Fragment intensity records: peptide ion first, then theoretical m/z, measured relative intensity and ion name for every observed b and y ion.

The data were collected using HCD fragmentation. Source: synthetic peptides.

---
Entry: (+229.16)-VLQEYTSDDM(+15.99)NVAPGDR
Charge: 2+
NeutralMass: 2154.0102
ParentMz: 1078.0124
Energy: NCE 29
msms:
  175.119: 79.98  # y1
  329.239: 79.98  # b1
  442.323: 60.01  # b2
  444.220: 100.00  # y4
  570.381: 39.99  # b3
  699.424: 39.99  # b4
  862.487: 39.99  # b5
  875.404: 79.98  # y8
  963.535: 39.99  # b6
  990.431: 60.01  # y9
  1165.594: 60.01  # b8
  1280.621: 79.98  # b9
  1711.805: 60.01  # b13
  1826.786: 20.00  # y16
  1980.906: 39.99  # b16

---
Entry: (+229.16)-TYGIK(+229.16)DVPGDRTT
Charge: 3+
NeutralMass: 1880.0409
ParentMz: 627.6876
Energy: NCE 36
msms:
  120.066: 4.00  # y1
  221.113: 3.00  # y2
  323.661: 1.00  # y6²⁺
  331.218: 9.00  # b1
  377.214: 24.00  # y3
  494.281: 4.00  # b2
  511.326: 6.00  # b5²⁺
  551.303: 4.00  # b3
  568.839: 100.00  # b6²⁺
  609.338: 4.00  # y9²⁺
  618.374: 38.99  # b7²⁺
  646.315: 17.00  # y6
  664.387: 3.00  # b4
  665.880: 1.00  # y10²⁺
  694.391: 4.00  # y11²⁺
  695.411: 3.00  # b9²⁺
  745.384: 32.01  # y7
  752.924: 21.00  # b10²⁺
  775.922: 7.00  # y12²⁺
  830.975: 2.00  # b11²⁺
  860.411: 3.00  # y8

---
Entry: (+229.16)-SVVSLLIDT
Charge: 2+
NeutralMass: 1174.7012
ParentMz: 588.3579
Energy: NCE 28
msms:
  120.066: 3.00  # y1
  235.092: 11.00  # y2
  348.177: 3.00  # y3
  416.271: 2.00  # b2
  515.339: 7.00  # b3
  602.371: 13.00  # b4
  715.455: 68.02  # b5
  828.539: 100.00  # b6
  941.623: 24.00  # b7

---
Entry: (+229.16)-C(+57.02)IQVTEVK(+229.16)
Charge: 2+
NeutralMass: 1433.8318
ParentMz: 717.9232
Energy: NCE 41
msms:
  376.276: 50.98  # y1
  390.201: 100.00  # b1
  475.344: 24.00  # y2
  503.285: 37.99  # b2
  604.387: 16.00  # y3
  631.344: 79.00  # b3
  705.434: 31.01  # y4
  730.412: 25.00  # b4
  804.503: 14.00  # y5
  831.460: 15.00  # b5
  960.502: 18.99  # b6
  1045.646: 5.00  # y7
  1059.571: 5.00  # b7

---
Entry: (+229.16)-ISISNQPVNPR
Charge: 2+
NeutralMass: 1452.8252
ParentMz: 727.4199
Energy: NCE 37
msms:
  175.119: 17.00  # y1
  272.172: 40.99  # y2
  343.254: 49.00  # b1
  386.215: 12.00  # y3
  430.286: 54.00  # b2
  485.283: 5.00  # y4
  543.370: 37.01  # b3
  582.336: 38.99  # y5
  630.402: 29.00  # b4
  710.394: 13.00  # y6
  744.445: 39.99  # b5
  824.437: 15.00  # y7
  872.504: 83.98  # b6
  911.469: 42.99  # y8
  969.557: 6.00  # b7
  1024.553: 24.00  # y9
  1068.625: 13.00  # b8
  1111.585: 100.00  # y10
  1182.668: 13.00  # b9